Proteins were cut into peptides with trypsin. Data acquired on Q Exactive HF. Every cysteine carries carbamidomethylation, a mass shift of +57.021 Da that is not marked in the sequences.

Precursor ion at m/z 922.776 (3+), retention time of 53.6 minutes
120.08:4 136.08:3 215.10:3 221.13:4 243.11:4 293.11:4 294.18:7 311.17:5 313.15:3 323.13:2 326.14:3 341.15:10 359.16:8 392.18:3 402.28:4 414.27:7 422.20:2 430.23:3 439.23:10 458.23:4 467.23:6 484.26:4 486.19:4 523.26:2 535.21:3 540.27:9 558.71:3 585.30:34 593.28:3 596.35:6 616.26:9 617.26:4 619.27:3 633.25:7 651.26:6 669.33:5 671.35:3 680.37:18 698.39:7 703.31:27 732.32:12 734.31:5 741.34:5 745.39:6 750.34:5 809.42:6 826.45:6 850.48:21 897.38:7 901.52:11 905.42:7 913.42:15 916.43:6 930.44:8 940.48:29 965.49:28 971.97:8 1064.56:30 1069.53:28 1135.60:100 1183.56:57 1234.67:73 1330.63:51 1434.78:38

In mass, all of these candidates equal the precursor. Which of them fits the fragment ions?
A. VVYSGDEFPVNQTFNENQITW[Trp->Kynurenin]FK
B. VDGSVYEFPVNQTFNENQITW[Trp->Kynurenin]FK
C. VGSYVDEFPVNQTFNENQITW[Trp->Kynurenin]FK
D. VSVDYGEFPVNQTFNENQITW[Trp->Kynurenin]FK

Choice B, VDGSVYEFPVNQTFNENQITW[Trp->Kynurenin]FK.

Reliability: high
Ion assignments: 294.18 y2+ +FK | 484.26 y3+ +W[Trp->Kynurenin] | 585.30 y4+ +T | 698.39 y5+ +I | 826.45 y6+ +Q | 940.48 y7+ +N | 1069.53 y8+ +E | 1183.56 y9+ +N | 1330.63 y10+ +F | 215.10 b2+ +VD | 359.16 b4+ +GS | 458.23 b5+ +V | 750.34 b7+ +YE | 897.38 b8+ +F | 467.23 y3-NH3+ | 680.37 y5-H2O+ | 809.42 y6-NH3+ | 341.15 b4-H2O+ | 732.32 b7-H2O+ | 430.23 a5+ | 311.17 int PVN | 392.18 int VYE | 439.23 int PVNQ | 486.19 int NENQ | 120.08 Imm-F | 136.08 Imm-Y